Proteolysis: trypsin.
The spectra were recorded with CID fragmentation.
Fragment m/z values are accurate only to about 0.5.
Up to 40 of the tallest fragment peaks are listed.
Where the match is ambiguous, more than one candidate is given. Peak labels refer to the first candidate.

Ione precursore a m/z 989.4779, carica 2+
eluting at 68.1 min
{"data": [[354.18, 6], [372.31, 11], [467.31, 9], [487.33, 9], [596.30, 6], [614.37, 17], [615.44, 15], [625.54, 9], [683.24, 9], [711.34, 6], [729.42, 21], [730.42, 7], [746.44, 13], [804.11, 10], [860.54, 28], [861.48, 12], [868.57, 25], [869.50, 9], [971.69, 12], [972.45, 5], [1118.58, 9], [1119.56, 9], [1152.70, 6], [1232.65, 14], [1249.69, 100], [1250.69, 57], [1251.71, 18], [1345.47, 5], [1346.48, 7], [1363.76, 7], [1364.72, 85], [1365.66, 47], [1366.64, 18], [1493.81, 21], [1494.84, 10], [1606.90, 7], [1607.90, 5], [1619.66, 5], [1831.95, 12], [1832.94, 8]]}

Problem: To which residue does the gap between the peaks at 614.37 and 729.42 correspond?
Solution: Subtraction gives 115.05, which matches the residue mass of aspartate (D) (115.03).

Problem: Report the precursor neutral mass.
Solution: From (m/z − 1.00728) × 2 we get 1976.941 Da.

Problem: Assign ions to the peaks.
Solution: b3-H2O (354.18), b3 (372.31), b4-H2O (467.31), y4 (487.33), b5-H2O (596.30), b5 (614.37), y6 (615.44), y11^2 (625.54), y12^2 (683.24), b6-H2O (711.34), b6 (729.42), b6 M+1 (730.42), y7 (746.44), y14^2 (804.11), y8 (860.54), y8 M+1 (861.48), y15^2 (868.57), b9 (1118.58), y10 (1152.70), b10 or y11-NH3 (1232.65), y11 (1249.69), y11 M+1 (1250.69), b11-NH3 (1346.48), b11 (1363.76), y12 (1364.72), y12 M+1 (1365.66), y13 (1493.81), y13 M+1 (1494.84), y14 (1606.90), y14 M+1 (1607.90), b14 (1619.66), b16 (1831.95), b16 M+1 (1832.94)

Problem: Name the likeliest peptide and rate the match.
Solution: EIELEDPYENMGAQLVK 99%

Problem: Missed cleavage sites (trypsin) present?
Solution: Missed sites: 0.

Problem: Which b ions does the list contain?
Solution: b3, b5, b6, b9, b11, b14 and b16.

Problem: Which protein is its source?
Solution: Chaperonin GroEL (groEL, A0A1M5YVS5, Butyrivibrio fibrisolvens), residues 58 to 74.